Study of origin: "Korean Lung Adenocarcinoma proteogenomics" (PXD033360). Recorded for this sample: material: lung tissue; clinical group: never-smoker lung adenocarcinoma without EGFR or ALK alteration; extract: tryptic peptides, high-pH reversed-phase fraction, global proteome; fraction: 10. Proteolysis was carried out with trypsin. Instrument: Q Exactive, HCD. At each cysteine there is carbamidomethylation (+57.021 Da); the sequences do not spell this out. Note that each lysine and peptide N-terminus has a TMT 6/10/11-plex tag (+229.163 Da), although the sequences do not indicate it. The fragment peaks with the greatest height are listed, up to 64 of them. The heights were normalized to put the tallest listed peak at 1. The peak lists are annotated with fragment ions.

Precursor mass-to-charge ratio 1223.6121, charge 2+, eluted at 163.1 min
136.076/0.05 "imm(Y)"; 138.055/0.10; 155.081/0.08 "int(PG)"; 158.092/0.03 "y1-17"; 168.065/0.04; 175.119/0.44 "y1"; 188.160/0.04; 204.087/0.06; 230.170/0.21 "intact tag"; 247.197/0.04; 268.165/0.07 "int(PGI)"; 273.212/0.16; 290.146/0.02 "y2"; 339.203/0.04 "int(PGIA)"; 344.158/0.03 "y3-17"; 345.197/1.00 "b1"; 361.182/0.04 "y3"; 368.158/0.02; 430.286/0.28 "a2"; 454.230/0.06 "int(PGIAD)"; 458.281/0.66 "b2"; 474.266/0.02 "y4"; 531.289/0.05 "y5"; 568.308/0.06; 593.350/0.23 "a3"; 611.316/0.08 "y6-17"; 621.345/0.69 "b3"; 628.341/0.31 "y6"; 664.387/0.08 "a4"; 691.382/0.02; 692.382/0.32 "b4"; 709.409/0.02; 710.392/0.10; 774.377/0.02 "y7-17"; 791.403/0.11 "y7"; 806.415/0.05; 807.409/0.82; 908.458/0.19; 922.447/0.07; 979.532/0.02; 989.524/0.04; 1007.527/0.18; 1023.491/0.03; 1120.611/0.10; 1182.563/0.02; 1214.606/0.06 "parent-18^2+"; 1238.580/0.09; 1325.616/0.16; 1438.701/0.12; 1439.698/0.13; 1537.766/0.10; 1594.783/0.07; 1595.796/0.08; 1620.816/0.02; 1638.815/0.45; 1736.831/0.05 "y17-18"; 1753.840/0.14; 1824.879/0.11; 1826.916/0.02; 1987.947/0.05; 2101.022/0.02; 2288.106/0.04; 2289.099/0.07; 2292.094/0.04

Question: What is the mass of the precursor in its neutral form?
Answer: Computed: 2445.210 Da. Method: (m/z − 1.00728) × 2.

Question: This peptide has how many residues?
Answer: The peptide has 21 residues.

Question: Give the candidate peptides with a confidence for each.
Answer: DLYANTVLSGGSTM(ox)YPGIADR (almost certain)

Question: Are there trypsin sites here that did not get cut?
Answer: No missed sites.

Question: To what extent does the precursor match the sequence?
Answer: We calculate m/z 1223.6097, so the error is +1.9 ppm.

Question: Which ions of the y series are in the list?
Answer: y1, y2, y3, y4, y5, y6 and y7.

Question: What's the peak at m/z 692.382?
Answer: Assignment for m/z 692.382: b4, i.e. the first 4 residues (DLYA), charge 1+.